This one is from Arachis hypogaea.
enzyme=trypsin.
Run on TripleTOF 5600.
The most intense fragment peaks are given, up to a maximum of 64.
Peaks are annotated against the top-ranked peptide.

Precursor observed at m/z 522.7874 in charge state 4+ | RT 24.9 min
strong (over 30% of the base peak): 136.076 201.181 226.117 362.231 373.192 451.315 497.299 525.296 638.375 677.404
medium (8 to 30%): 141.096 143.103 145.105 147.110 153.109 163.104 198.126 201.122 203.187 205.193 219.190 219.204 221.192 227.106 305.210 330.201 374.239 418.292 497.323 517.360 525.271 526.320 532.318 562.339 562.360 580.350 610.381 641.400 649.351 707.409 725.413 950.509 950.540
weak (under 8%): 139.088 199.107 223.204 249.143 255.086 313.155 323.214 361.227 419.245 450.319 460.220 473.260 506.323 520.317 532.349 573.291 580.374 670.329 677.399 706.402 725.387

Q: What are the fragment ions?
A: 136.08 immonium Y | 201.12 internal IS | 226.12 internal PQ | 305.21 tag ion | 330.20 y3-H2O²⁺ | 362.23 b1 | 451.32 y1 | 497.30 a2 | 525.30 b2 | 562.36 y2-H2O | 580.35 y2 | 610.38 a3 | 638.38 b3 | 677.40 y3 | 707.41 b4-H2O | 725.41 b4 | 950.54 b6

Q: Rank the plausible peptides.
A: (itraq8)-GYISPQFVTNPEK(itraq8)
How sure: firm

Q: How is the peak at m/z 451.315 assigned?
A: The m/z 451.315 peak is y1, meaning the last residue (K), charge 1+.